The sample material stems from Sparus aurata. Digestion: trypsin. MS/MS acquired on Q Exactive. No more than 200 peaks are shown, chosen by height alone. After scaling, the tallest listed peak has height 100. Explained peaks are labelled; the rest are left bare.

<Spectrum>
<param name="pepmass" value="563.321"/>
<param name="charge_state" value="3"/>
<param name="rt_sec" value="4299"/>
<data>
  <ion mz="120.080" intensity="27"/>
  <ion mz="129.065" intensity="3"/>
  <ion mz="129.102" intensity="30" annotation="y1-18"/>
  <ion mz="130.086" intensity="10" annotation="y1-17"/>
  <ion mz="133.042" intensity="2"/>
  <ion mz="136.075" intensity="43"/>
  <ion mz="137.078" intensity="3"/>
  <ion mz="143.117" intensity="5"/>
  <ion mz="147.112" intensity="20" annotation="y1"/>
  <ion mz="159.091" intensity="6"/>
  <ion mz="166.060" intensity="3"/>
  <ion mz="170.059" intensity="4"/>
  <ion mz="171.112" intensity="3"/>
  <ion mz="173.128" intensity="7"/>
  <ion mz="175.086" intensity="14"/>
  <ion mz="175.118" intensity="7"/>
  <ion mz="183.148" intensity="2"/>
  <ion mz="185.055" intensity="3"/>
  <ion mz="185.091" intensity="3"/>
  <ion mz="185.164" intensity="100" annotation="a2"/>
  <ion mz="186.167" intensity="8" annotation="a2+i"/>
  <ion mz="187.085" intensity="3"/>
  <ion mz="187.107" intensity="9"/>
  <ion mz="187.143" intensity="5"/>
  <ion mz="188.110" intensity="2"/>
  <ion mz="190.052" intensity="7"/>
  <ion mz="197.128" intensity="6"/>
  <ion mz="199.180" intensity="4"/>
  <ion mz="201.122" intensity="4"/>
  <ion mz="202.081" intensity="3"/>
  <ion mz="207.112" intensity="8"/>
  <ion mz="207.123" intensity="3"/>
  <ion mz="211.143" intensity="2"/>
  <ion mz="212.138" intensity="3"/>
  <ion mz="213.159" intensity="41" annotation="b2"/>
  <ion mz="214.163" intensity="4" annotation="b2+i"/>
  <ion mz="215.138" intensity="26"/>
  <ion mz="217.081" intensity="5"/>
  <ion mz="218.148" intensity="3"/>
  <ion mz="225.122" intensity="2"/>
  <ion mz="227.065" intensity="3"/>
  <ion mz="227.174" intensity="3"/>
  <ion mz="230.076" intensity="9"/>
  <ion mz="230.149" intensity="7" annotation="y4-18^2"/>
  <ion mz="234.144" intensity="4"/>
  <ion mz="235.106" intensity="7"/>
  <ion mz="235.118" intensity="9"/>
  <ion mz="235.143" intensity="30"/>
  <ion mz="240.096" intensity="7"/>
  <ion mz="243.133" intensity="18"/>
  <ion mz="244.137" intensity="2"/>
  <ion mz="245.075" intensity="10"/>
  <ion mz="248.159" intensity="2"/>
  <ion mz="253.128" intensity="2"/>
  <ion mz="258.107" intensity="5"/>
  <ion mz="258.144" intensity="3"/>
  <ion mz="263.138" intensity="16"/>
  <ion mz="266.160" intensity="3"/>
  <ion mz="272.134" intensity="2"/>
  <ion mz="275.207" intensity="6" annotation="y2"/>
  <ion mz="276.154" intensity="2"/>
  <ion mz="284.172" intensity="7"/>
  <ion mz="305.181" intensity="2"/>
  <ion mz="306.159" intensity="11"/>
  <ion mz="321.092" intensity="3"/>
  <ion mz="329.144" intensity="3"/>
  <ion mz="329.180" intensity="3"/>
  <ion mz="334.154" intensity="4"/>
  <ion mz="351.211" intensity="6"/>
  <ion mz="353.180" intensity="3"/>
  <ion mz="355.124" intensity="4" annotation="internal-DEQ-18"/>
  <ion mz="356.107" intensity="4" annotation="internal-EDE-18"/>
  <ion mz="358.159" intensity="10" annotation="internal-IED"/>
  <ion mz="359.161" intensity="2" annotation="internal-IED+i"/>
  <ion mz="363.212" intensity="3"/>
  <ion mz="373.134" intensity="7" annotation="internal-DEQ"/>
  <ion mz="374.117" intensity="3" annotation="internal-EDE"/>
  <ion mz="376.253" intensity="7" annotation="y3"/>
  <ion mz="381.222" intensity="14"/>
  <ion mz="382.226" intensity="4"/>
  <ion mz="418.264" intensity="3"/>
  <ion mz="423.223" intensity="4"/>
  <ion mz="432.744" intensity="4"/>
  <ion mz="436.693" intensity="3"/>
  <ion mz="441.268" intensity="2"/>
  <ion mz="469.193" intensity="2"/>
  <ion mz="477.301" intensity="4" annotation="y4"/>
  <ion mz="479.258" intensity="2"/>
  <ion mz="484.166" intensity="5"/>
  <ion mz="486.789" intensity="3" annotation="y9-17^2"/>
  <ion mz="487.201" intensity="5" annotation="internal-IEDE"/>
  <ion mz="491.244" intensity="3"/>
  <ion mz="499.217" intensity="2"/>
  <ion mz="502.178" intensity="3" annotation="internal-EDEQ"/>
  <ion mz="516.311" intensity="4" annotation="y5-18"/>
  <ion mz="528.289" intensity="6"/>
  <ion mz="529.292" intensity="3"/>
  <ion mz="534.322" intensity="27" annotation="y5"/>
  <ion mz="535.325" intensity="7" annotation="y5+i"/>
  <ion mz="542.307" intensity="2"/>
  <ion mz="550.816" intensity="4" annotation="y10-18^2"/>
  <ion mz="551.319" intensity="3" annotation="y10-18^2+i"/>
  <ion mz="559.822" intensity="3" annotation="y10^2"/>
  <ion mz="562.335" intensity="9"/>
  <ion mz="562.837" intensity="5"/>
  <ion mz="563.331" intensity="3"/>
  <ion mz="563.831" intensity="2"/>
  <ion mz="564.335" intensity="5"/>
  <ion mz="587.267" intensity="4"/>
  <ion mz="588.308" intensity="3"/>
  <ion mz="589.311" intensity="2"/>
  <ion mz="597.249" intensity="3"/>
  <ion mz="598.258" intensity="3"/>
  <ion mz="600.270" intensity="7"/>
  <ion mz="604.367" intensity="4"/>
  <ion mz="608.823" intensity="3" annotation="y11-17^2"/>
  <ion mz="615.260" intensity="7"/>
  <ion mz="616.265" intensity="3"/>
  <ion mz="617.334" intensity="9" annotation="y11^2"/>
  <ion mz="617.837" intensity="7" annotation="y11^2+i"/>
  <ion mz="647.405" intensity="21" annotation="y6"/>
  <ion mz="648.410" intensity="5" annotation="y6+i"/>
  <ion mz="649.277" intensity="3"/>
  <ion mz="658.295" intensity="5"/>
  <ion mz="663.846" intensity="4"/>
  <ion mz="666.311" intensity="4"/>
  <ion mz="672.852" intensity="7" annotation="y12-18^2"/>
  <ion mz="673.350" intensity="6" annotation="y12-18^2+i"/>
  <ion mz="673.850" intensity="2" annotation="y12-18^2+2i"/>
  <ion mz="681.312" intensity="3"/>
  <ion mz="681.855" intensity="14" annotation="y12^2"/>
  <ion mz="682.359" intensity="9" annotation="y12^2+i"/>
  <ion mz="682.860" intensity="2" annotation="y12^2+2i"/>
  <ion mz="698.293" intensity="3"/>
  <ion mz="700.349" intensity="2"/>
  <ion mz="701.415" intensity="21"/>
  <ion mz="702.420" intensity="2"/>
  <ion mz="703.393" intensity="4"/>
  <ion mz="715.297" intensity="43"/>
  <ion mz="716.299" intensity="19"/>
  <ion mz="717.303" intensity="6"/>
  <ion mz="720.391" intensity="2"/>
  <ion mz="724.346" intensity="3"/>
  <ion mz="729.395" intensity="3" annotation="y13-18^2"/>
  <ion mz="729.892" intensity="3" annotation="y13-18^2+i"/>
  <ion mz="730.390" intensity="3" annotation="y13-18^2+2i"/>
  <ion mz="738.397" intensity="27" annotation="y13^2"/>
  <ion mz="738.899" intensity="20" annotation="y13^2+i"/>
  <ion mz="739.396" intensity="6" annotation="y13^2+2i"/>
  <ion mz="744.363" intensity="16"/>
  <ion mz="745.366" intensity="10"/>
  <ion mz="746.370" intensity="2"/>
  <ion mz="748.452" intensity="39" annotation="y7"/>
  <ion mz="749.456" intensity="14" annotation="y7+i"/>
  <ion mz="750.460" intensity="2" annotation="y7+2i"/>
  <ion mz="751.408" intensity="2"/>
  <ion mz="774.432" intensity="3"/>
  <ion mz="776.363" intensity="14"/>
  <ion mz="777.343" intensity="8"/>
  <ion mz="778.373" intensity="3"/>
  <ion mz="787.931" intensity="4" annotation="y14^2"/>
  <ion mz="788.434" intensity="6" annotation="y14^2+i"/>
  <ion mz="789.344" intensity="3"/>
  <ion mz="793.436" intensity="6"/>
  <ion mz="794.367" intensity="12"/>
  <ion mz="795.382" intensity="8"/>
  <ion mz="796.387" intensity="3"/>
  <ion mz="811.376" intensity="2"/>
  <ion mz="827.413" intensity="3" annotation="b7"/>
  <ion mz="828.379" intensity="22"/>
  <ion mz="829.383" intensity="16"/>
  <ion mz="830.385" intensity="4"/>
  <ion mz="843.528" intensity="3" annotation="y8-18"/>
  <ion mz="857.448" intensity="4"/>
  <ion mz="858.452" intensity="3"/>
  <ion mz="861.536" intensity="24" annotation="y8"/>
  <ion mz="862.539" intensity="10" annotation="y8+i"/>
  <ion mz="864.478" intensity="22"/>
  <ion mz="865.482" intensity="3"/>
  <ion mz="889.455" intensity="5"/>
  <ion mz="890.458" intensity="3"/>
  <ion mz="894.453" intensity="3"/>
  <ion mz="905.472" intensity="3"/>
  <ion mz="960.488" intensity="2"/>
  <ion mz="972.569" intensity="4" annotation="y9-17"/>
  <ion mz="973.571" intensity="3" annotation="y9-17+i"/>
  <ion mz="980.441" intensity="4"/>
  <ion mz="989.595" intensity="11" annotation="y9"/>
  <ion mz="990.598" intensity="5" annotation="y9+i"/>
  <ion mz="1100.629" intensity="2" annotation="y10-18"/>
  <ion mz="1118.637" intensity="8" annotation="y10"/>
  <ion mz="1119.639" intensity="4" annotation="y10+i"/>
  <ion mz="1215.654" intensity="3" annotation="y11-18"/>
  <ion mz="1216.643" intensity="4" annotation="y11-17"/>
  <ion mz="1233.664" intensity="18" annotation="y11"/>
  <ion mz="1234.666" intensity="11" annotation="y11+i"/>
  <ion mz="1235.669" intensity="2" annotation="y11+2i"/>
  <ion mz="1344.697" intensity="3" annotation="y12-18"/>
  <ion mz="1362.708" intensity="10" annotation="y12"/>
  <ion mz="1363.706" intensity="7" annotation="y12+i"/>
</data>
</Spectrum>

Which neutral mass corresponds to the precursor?
From (m/z − 1.00728) × 3 we get 1686.941 Da.

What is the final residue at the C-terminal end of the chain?
Lysine (K)

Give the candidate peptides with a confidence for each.
#1 IVIEDEQLTLGTTKK - very high, 99%

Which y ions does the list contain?
y1, y2, y3, y4, y5, y6, y7, y8, y9, y10, y11, y12, y13 and y14.

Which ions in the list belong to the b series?
b2 and b7.

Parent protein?
Twinfilin-1 (TWF1, A0A671YCK4), residues 31 to 45.